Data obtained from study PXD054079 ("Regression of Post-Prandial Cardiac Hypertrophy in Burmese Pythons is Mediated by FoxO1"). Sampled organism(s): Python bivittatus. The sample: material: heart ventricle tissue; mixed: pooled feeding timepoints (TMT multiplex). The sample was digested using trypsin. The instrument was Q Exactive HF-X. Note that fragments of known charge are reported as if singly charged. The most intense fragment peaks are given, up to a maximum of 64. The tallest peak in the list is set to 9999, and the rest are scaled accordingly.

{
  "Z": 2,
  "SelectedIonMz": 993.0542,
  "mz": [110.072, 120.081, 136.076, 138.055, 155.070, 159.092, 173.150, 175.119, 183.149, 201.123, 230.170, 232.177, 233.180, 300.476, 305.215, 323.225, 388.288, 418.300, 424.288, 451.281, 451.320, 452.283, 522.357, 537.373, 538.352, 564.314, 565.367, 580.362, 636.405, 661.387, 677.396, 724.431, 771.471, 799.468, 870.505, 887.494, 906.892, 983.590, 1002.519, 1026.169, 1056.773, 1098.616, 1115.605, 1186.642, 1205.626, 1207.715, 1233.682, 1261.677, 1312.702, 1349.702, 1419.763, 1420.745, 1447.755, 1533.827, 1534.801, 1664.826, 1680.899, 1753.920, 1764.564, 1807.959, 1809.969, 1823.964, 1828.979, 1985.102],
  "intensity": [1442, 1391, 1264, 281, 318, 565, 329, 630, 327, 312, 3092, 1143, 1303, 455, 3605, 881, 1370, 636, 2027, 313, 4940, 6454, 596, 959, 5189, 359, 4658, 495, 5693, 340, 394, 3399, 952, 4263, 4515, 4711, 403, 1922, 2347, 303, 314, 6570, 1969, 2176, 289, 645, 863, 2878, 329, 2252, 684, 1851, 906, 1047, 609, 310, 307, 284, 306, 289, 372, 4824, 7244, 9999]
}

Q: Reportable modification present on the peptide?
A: Yes. What should be reported: a TMTpro tag on the N-terminus and a TMTpro tag on K11.

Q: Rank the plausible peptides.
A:
* [TMTpro]-FLAYALDYWSK[TMTpro]	0.99

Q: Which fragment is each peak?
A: 120.081 imm(F) | 136.076 imm(Y) | 159.092 imm(W) | 305.215 whole tag | 424.288 a1 | 451.320 y1 | 452.283 b1 | 537.373 a2 | 538.352 y2 | 565.367 b2 | 636.405 b3 | 724.431 y3 | 771.471 a4 | 799.468 b4 | 870.505 b5 | 887.494 y4 | 983.590 b6 | 1002.519 y5 | 1098.616 b7 | 1115.605 y6 | 1186.642 y7 | 1233.682 a8 | 1261.677 b8 | 1349.702 y8 | 1419.763 a9 | 1420.745 y9 | 1447.755 b9 | 1533.827 y10 | 1534.801 b10 | 1985.102 prec

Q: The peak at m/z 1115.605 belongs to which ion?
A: The signal at m/z 1115.605 corresponds to y6, namely the last 6 residues (LDYWSK), charge 1+.